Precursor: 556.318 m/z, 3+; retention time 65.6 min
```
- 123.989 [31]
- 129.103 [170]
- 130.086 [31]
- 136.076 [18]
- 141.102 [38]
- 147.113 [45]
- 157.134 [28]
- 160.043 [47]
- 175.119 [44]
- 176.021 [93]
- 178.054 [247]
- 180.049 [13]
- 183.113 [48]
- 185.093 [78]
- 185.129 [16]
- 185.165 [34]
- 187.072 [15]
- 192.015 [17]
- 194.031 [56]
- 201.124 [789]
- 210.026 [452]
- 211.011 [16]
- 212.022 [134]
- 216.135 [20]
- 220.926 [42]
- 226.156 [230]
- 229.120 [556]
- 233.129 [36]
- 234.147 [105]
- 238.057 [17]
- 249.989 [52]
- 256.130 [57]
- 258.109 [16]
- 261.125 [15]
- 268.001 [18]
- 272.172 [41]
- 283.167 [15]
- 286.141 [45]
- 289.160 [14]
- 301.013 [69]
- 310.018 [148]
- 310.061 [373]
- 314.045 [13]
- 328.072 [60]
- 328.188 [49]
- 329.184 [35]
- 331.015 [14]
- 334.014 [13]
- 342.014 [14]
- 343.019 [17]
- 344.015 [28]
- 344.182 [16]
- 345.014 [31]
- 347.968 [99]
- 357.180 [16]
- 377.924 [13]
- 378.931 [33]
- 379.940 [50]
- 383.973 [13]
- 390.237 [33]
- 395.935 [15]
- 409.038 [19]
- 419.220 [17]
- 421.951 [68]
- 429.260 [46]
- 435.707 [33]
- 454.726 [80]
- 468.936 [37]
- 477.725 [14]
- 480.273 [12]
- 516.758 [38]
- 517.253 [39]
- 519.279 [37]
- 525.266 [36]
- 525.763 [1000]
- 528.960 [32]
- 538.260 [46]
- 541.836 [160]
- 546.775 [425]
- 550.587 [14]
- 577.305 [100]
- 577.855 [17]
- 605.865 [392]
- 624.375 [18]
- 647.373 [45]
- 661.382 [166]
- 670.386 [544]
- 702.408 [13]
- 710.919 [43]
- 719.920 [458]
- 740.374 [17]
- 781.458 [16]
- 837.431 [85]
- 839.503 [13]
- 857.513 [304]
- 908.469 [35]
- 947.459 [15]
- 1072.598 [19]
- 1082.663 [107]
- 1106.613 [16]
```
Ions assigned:
mz,ion
129.10,y1-H2O
130.09,y1-NH3
147.11,y1
187.07,int. EG
201.12,a2
216.14,y2-H2O
226.16,int. PK
229.12,b2
234.15,y2
258.11,int. EGA
286.14,int. VEG
328.19,b3
357.18,int. VEGA
390.24,y4
429.26,y8++
519.28,y5
541.84,y10++
605.87,y12++
624.38,int. PIKEGV
647.37,y6
661.38,y13-H2O++
670.39,y13++
710.92,y14-H2O++
719.92,y14++
839.50,y8-H2O
857.51,y8
1082.66,y10
Putative peptide: DLVEGAPKPIKEGVSK
Chance of being right: 99%
Modifications: none
Chemical formula: C74H127N19O24
Bond coverage: 10 of 15
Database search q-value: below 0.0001
Observed mass: 1665.932 Da

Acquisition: Proteins were cut into peptides with trypsin. The spectra were recorded on Q Exactive.